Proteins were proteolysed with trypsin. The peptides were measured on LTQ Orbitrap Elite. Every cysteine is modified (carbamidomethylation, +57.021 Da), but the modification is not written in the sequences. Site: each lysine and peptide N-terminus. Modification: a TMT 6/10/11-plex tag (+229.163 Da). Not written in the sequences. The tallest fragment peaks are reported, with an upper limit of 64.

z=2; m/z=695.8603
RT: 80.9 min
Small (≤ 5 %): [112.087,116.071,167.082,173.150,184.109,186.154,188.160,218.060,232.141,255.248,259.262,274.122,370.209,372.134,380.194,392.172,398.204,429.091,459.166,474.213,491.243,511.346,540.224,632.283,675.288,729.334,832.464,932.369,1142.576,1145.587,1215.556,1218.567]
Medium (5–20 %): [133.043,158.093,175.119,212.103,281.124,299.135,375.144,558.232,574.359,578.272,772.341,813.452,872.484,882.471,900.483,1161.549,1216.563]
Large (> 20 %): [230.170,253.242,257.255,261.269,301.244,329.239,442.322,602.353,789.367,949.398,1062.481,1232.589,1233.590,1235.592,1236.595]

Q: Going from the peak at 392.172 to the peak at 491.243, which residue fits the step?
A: Taking the difference yields 99.071, in agreement with valine (V), residue mass 99.068.

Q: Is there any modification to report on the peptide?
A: The answer is no.

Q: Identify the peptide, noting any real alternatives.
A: VLCPNSVCGR (confident)

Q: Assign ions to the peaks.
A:
ion	m/z
y1	175.119
y2	232.141
y3	392.172
y4	491.243
y5	578.272
y7	789.367
y8	949.398
y9	1062.481
b1	329.239
b2	442.322
b3	602.353
b5	813.452
b6	900.483
y1-NH3	158.093
y3-NH3	375.144
y4-NH3	474.213
y5-NH3++	281.124
y6-NH3	675.288
y7-NH3	772.341
y8-NH3	932.369
b6-H2O	882.471
a1	301.244
a3	574.359
a6	872.484
internal-PNS	299.135
internal-CPN	372.134
internal-PNSV	398.204
internal-CPNS	459.166
internal-PNSVC	558.232
imm(R-NH3)	112.087
imm(C(cam))	133.043
cleaved tag	230.170

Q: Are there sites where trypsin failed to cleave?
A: None.

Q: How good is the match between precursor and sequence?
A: The calculated m/z equals 695.8603; accordingly, the error equals 0.0 ppm.

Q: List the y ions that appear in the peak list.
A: y1, y2, y3, y4, y5, y7, y8 and y9.